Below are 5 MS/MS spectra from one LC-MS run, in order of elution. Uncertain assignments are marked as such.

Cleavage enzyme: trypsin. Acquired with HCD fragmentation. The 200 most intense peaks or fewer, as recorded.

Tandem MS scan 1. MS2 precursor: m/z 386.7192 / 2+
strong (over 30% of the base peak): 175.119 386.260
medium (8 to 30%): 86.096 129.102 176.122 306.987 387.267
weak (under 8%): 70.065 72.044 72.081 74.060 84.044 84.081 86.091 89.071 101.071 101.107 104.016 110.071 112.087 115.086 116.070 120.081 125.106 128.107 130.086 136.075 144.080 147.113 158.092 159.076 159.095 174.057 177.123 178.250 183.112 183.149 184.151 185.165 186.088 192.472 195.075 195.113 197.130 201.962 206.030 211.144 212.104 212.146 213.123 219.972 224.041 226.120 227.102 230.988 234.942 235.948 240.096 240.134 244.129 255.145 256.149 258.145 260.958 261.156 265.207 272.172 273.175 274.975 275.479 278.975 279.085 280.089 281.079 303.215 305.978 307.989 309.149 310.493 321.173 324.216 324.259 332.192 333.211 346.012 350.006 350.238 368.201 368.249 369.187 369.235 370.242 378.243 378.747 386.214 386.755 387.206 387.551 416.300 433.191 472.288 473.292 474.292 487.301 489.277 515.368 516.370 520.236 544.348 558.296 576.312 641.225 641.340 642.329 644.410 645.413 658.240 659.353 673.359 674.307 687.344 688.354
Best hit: VPSADKR
Certainty: low, 45%
Alternatives: none
What each peak is: immonium P 70.065 | immonium V 72.081 | immonium K-NH3 84.081 | immonium K 101.107 | immonium R-NH3 112.087 | y(1)-NH3 158.092 | y(1) 175.119 | b(2) 197.130 | y(2) 303.215 | y(4) 489.277 | y(5)-H2O 558.296 | y(5) 576.312 | y(6) 673.359

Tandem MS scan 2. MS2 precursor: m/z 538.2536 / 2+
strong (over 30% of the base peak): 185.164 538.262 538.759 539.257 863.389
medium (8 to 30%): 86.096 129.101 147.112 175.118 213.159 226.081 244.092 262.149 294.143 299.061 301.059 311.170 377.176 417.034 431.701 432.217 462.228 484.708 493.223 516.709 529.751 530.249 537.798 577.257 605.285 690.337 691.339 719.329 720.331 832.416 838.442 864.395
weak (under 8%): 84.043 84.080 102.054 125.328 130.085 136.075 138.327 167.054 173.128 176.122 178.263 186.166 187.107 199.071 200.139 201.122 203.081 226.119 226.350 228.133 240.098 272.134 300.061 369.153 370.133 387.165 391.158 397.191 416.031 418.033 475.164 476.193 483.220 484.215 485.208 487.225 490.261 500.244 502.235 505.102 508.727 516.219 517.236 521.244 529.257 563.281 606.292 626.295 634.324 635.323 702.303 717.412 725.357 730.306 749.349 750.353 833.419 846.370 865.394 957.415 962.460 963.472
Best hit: ENINDIDSR
Certainty: very high, 99%
Alternatives: none
Precursor mass error: -1.4 ppm
Order not shown by the fragments: E1-N2
What each peak is: immonium E-H2O 84.043 | immonium L/I 86.096 | a(1) 102.054 | y(1) 175.118 | y(1) isotope 176.122 | b(2)-H2O 226.081 | b(2) 244.092 | y(2) 262.149 | y(5)-H2O 2+ 294.143 | y(3) 377.176 | y(4) 490.261 | y(5) 605.285 | y(5) isotope 606.292 | y(6)-NH3 702.303 | y(6) 719.329 | y(6) isotope 720.331 | y(7) 832.416 | y(7) isotope 833.419

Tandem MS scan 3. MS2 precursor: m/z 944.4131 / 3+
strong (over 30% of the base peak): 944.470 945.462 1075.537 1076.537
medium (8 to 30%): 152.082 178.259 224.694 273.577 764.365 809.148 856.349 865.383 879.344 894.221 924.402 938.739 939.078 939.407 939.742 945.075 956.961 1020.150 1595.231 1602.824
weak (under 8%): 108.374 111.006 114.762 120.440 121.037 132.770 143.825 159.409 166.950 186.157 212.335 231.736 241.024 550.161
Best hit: unassigned

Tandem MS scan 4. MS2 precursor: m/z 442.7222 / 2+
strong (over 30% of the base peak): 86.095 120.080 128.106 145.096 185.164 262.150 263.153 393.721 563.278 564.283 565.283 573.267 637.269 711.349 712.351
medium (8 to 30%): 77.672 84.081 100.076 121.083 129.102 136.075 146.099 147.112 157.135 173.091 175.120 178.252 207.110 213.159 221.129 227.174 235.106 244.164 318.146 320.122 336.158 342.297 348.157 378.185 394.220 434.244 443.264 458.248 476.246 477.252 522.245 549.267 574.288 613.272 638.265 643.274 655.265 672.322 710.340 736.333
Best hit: unassigned

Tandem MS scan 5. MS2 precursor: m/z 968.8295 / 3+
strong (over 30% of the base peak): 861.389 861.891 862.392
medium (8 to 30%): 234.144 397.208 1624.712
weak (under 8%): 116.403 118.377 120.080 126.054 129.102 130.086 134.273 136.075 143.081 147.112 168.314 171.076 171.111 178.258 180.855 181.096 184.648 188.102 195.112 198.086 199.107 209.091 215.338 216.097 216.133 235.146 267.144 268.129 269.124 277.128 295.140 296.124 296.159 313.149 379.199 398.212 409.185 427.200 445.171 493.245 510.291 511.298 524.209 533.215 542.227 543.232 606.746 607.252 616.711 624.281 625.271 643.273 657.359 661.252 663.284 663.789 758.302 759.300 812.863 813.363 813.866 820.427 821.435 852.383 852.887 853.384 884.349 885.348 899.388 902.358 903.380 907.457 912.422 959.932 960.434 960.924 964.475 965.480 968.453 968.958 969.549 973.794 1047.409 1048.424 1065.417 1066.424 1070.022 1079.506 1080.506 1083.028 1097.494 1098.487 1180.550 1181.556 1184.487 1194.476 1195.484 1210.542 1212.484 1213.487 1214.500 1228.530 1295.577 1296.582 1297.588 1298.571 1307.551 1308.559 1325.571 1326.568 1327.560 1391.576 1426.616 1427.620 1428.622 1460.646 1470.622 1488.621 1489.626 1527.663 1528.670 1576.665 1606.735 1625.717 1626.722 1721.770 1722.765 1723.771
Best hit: no reliable match
A peptide near this m/z would explain some peaks: NTPPTMDTDGSYFLYSK (2+), giving y(1) 147.112 | b(2) 216.097 | y(2) 234.144 | b(3) 313.149 | y(3) 397.208 | y(4) 510.291 | y(5) 657.359 | y(6) 820.427 | y(7) 907.457 | y(8) 964.475 | y(9) 1079.506 | y(10) 1180.550 | y(11) 1295.577 | y(12) 1426.616 | y(13) 1527.663 | y(14) 1624.712 | y(15) 1721.770